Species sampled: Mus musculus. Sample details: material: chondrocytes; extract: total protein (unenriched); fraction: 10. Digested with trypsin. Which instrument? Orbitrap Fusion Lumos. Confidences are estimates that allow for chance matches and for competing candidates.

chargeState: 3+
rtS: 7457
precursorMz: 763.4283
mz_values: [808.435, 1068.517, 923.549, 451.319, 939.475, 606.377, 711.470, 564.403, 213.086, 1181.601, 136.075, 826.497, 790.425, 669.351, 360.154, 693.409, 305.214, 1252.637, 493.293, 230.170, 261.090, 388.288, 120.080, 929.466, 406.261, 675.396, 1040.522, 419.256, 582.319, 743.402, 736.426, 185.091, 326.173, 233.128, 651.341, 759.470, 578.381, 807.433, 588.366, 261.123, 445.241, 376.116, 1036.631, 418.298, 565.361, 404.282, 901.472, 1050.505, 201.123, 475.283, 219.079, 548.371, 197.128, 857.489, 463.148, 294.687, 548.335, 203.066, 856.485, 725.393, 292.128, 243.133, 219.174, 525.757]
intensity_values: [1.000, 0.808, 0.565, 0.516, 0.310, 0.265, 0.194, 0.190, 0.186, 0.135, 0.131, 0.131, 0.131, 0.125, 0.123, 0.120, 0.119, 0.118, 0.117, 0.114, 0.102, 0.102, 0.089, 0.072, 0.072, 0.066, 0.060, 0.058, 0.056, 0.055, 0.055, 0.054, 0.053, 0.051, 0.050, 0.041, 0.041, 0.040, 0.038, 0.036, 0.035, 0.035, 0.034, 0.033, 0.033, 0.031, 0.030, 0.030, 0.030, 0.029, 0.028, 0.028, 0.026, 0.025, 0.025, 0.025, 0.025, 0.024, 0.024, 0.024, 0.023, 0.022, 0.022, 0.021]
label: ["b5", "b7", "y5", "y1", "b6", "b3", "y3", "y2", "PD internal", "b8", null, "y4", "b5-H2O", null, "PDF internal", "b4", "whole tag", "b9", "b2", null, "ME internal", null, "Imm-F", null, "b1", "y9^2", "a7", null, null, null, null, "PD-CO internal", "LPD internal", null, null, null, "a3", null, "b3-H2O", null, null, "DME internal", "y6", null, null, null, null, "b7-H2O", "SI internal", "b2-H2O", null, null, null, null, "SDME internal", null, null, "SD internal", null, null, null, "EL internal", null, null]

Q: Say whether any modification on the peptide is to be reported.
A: Yes. Modification(s): a TMTpro tag on the N-terminus and a TMTpro tag on K15.

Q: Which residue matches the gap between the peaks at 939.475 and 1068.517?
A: Gap: 129.042 | Match: glutamate (E) | Residue mass: 129.043

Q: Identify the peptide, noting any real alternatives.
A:
  [TMTpro]-TSISDMELALPDFLK[TMTpro] [0.99]

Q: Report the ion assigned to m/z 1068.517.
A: The peak at m/z 1068.517 is b7: the first 7 residues (TSISDME), charge 1+.

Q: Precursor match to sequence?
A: The error is 0.0 ppm relative to the theoretical m/z of 763.4283.

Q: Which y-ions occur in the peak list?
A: y1, y2, y3, y4, y5, y6 and y9.